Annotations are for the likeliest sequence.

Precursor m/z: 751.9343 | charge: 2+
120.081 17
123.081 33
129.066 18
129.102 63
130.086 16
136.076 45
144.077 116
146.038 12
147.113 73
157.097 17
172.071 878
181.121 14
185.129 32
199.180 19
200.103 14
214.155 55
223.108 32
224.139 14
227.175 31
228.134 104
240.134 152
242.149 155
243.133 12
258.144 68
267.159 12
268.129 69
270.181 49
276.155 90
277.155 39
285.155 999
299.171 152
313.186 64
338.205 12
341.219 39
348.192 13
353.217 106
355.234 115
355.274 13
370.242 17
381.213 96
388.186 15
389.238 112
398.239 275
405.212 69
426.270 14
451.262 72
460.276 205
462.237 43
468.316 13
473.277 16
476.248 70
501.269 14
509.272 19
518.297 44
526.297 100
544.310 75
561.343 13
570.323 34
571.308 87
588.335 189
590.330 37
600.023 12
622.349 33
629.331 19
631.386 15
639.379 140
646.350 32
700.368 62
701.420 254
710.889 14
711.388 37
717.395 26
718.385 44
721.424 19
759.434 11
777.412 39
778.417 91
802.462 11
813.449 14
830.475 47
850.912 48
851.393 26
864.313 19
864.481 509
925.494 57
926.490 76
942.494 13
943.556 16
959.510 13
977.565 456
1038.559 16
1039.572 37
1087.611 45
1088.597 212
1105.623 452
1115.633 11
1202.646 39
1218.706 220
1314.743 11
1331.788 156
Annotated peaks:
129.102  y1-H2O
130.086  y1-NH3
136.076  immonium Y
144.077  a1
147.113  y1
172.071  b1
185.129  int AL
199.180  int LL-CO
200.103  int QA
214.155  int LQ-CO
227.175  int LL
242.149  int LQ
243.133  int LE
258.144  y2-H2O
268.129  b2-NH3
276.155  y2
277.155  int LY
285.155  b2
313.186  int LQA
355.234  int LLQ
370.242  a3
381.213  b3-NH3
389.238  y3
398.239  b3
405.212  int QLY
426.270  int LQAL
460.276  y4
468.316  int LLQL
476.248  int YLQA
509.272  b4-NH3
518.297  int LQLY
526.297  b4
544.310  y9-H2O²⁺
570.323  y5-H2O
571.308  y5-NH3
588.335  y5
622.349  b5-NH3
639.379  b5
701.420  y6
864.481  y7
977.565  y8
1087.611  y9-H2O
1088.597  y9-NH3
1105.623  y9
1218.706  y10
1331.788  y11
Assignment: [+43.0058]-QLLQLYLQALEK
Match probability: 0.99
Mods: carbamylation on the N-terminus
Precursor mass error: +2.4 ppm
Share of listed intensity explained: 78%
Protein: DNA fragmentation factor subunit alpha (DFFA, O00273)

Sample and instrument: Species: Homo sapiens. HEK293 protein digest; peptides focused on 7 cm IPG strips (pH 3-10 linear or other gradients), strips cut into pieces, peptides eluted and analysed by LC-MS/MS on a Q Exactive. Sample details: run type: fraction series; strain: HEK293; material: cells; fraction: 05. The digest was prepared with trypsin. Which fragmentation method? HCD.